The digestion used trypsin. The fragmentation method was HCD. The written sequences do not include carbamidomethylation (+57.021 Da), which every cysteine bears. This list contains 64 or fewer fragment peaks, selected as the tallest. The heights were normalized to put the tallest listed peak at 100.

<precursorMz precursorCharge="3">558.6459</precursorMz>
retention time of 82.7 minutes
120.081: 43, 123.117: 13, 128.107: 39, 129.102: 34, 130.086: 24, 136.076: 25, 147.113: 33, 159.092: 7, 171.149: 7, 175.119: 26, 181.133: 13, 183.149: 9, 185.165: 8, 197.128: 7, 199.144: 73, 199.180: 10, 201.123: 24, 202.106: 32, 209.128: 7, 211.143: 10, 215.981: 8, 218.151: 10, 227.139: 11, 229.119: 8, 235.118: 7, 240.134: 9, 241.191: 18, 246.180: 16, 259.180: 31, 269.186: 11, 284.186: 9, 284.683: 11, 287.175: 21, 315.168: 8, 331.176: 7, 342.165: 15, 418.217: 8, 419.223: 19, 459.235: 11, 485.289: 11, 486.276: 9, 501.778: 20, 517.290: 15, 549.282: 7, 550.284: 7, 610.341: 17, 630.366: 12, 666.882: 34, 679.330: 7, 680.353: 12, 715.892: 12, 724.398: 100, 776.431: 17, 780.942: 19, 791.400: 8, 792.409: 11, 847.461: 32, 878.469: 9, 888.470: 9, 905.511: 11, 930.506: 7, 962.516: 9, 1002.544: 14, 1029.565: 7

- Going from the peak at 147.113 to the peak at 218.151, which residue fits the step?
  Taking the difference yields 71.038, in agreement with alanine (A), residue mass 71.037.

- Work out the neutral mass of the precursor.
  First m/z − 1.00728, then × 3: 1672.916 Da.

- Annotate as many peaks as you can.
  147.113 (y1+) | 218.151 (y2+) | 419.223 (y4+) | 610.341 (y11++) | 666.882 (y12++) | 724.398 (y13++) | 780.942 (y14++) | 227.139 (b2+) | 342.165 (b3+) | 129.102 (y1-H2O+) | 130.086 (y1-NH3+) | 201.123 (y2-NH3+) | 315.168 (y3-NH3+) | 847.461 (y8-H2O+) | 715.892 (y13-NH3++) | 209.128 (b2-H2O+) | 199.144 (a2+) | 197.128 (int(PV)) | 229.119 (int(LD)) | 120.081 (immonium F)

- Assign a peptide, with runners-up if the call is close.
  [+42.0106]-ALDLTRPVTFVSNAK [high]

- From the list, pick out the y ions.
  y1, y2, y4, y11, y12, y13 and y14.